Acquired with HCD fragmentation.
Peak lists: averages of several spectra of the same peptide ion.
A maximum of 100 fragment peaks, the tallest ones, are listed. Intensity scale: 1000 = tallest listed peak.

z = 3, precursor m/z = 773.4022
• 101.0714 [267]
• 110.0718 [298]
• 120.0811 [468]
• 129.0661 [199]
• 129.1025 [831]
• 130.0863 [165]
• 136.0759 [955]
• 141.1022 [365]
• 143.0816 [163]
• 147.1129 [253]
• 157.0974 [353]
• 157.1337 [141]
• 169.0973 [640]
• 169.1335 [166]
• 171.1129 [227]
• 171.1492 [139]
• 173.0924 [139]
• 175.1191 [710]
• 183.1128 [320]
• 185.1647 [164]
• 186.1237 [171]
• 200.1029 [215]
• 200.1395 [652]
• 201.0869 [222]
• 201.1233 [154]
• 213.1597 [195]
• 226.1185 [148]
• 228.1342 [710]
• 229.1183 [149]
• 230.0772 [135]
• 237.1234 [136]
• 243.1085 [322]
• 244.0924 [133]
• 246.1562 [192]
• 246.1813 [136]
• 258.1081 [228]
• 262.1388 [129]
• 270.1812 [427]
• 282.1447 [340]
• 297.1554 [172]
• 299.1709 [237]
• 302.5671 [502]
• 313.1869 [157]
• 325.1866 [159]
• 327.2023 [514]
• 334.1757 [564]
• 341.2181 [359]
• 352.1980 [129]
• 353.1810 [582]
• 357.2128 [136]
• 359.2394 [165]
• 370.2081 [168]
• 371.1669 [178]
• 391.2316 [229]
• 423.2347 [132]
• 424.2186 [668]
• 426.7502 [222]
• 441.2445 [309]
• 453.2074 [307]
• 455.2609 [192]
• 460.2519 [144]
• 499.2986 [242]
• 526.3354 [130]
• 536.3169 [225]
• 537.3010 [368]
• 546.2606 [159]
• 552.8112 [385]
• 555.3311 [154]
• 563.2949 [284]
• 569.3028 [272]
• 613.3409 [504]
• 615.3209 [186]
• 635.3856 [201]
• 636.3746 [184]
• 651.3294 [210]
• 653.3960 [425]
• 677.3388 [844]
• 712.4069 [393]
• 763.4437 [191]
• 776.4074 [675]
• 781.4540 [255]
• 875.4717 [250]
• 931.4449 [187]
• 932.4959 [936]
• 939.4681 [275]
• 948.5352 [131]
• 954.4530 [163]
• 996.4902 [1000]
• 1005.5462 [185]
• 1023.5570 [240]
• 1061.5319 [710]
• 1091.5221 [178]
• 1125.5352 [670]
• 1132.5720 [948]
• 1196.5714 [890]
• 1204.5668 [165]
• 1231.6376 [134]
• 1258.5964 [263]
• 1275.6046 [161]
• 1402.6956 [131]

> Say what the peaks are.
175.1191  y1 +R
246.1562  y2 +A
359.2394  y3 +L
563.2949  y5 +GM(+15.99)
677.3388  y6 +N
776.4074  y7 +V
939.4681  y8 +Y
996.4902  y9 +G
1125.5352  y10 +E
1196.5714  y11 +A
228.1342  b2 +QV
299.1709  b3 +A
370.2081  b4 +A
441.2445  b5 +A
653.3960  b7 +LV
781.4540  b8 +Q
1023.5570  b11 +AGN
499.2986  y5-CH4SO
613.3409  y6-CH4SO
712.4069  y7-CH4SO
875.4717  y8-CH4SO
932.4959  y9-CH4SO
1061.5319  y10-CH4SO
1132.5720  y11-CH4SO
1231.6376  y12-CH4SO
1402.6956  y14-CH4SO
352.1980  b4-H2O
353.1810  b4-NH3
423.2347  b5-H2O
424.2186  b5-NH3
536.3169  b6-H2O
537.3010  b6-NH3
635.3856  b7-H2O
636.3746  b7-NH3
763.4437  b8-H2O
1005.5462  b11-H2O
101.0714  a1
200.1395  a2
129.0661  internal-AG
143.0816  internal-AA
171.1129  internal-VA
173.0924  internal-AE-CO
185.1647  internal-LV-CO
200.1029  internal-QA
201.0869  internal-AE
213.1597  internal-LV
243.1085  internal-AGN
258.1081  internal-AEG
313.1869  internal-VAAA
327.2023  internal-AAAL
341.2181  internal-LVQ
371.1669  internal-QAGN
136.0759  imm Y

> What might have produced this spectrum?
QVAAALVQAGNVAEGYVNGM(+15.99)LAR
Assignment confidence: high